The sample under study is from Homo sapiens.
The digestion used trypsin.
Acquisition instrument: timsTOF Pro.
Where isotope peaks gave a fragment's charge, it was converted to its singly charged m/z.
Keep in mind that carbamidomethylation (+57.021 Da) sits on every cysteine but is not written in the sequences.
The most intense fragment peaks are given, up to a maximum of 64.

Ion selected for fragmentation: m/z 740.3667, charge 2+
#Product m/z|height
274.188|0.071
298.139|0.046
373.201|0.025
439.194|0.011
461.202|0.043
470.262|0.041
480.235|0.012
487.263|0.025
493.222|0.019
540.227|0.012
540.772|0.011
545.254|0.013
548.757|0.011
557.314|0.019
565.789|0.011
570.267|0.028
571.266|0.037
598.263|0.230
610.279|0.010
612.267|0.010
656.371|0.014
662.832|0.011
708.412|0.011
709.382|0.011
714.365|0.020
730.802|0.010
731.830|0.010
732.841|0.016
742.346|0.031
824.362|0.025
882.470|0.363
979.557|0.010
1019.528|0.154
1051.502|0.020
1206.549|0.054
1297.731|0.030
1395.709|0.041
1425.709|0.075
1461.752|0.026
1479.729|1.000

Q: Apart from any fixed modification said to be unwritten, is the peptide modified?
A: Yes, namely an acetaldehyde adduct on the N-terminus.

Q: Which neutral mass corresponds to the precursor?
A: Computed: 1478.719 Da. Method: (m/z − 1.00728) × 2.

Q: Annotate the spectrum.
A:
ion	m/z
y2	274.188
b3	298.139
b4	461.202
a5	570.267
b5	598.263
y6	656.371
y12^2	662.832
b7	824.362
y8	882.470
y9	1019.528
b11	1206.549
precursor	1479.729

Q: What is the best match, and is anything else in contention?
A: (+26)-EAAYHPEVAPDVR, probability 85%

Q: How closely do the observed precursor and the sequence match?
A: Calculation gives m/z 740.3650, hence an error of +2.3 ppm.

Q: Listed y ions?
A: y2, y6, y8, y9 and y12.